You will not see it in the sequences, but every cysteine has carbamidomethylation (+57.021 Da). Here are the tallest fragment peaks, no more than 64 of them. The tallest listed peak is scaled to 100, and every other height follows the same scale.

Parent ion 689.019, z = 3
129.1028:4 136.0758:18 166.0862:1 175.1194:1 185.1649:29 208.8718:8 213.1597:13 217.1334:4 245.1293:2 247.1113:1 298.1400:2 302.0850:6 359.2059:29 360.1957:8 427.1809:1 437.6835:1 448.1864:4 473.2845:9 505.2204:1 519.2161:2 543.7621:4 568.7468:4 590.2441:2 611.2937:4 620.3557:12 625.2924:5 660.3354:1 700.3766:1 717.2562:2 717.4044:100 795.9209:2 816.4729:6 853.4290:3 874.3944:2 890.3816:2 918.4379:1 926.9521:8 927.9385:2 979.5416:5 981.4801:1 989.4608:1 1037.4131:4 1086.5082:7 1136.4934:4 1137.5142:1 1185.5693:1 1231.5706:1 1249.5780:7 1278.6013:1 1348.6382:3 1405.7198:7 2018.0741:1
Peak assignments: 175.1194 = y1 +R, 473.2845 = y4 +ANL, 620.3557 = y5 +F, 717.4044 = y6 +P, 359.2059 = y6 2+, 816.4729 = y7 +V, 979.5416 = y8 +Y, 1405.7198 = y12, 795.9209 = y14 2+ +GK, 853.4290 = y15 2+ +N(+0.98), 926.9521 = y16 2+ +M(+15.99), 213.1597 = b2 +IV, 360.1957 = b3 +M(+15.99), 660.3354 = b6 +N(+0.98)GK, 1086.5082 = b10, 543.7621 = b10 2+, 1249.5780 = b11 +Y, 625.2924 = b11 2+, 1348.6382 = b12 +V, 700.3766 = y6-NH3, 918.4379 = y16-NH3 2+, 1231.5706 = b11-H2O, 185.1649 = a2, 217.1334 = internal PF-CO, 245.1293 = internal PF, 247.1113 = internal VM(+15.99), 298.1400 = internal PAE, 427.1809 = internal PAEE, 448.1864 = internal M(+15.99)N(+0.98)GK, 590.2441 = internal PAEEY, 136.0758 = imm. Y
Top hit: IVM(+15.99)N(+0.98)GKPAEEYVPFANLR
ID confidence: secure, 99%
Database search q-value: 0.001
From protein: Small ribosomal subunit protein uS9 (rpsI, A0A3Q8CX02)
Organism: Liquorilactobacillus hordei

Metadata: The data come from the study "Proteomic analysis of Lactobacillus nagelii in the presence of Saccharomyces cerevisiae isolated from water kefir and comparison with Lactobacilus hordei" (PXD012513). The sample: organism: Liquorilactobacillus hordei; strain: TMW 1.1822; material: whole culture cells; treatment: none (single culture); time: 10 hour; medium: water kefir medium. The proteins were cleaved with trypsin. The instrument in this experiment was Q Exactive HF; ions were fragmented by HCD.